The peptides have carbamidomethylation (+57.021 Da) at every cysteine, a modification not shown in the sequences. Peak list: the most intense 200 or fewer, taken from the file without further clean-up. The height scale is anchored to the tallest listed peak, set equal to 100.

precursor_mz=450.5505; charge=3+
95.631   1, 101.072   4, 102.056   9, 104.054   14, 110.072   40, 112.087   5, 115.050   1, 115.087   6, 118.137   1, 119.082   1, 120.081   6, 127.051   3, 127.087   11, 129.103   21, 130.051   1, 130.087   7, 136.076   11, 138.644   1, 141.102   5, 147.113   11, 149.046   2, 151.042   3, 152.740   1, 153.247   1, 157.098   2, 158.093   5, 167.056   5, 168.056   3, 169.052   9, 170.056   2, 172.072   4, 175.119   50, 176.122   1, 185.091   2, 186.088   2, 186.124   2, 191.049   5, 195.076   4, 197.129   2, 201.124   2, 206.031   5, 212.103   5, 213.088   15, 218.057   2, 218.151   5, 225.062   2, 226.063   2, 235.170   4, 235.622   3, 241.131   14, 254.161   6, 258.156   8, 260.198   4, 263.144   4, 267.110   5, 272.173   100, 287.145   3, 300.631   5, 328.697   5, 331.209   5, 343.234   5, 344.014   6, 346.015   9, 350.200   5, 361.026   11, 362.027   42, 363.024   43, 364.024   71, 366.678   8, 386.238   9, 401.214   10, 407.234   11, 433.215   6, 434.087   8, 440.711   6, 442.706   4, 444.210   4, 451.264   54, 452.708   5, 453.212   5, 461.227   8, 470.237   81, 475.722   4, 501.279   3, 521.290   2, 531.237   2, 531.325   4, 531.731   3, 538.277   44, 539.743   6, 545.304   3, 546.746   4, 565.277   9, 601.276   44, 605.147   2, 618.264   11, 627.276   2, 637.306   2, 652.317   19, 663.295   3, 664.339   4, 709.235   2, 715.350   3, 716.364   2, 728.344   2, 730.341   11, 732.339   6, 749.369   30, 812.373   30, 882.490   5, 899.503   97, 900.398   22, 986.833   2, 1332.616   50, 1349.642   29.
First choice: TRPDMPNHEPR
Assignment confidence: 99%
Other candidates: none
Modifications: none
Chemical formula: C55H88N20O18S
Mass error: -0.7 ppm
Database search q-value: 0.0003
Order not shown by the fragments: T1-R2, P3-D4
What each peak is: 272.173 [y(2)+], 470.237 [b(4)+], 175.119 [y(1)+], 538.277 [y(4)+], 601.276 [b(5)+], 110.072 [imm H], 749.369 [y(6)+], 812.373 [b(7)+], 1349.642 [parent+], 652.317 [y(5)+], 213.088 [PD internal], 241.131 [b(2)-NH3+], 104.054 [imm M], 401.214 [y(3)+], 102.056 [imm E], 366.678 [y(6)-NH3++], 258.156 [b(2)+], 732.339 [y(6)-NH3+], 440.711 [y(7)++], 539.743 [b(9)++], 254.161 [y(2)-H2O+], 112.087 [imm R-NH3], 212.103 [PN internal], 453.212 [b(4)-NH3+], 267.110 [HE internal], 158.093 [y(1)-NH3+], 546.746 [y(9)++], 235.622 [b(4)++], 185.091 [PD-CO internal], 176.122 [y(1)+ M+1]

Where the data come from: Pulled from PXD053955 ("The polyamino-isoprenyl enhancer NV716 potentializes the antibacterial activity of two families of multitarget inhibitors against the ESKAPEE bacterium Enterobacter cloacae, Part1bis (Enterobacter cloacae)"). organism=Enterobacter cloacae. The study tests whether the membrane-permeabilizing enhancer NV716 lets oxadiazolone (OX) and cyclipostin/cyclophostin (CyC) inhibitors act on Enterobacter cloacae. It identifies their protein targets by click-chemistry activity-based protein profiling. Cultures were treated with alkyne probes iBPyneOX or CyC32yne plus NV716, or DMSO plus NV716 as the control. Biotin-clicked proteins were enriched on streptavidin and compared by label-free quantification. Sample details: strain: ATCC 23355; material: cell lysate; extract: streptavidin enrichment of click-labelled proteins. Digestion protease: trypsin. Tandem mass spectra were obtained on Q Exactive Plus. Fragment peaks have been charge-reduced to 1+ wherever their charge could be determined.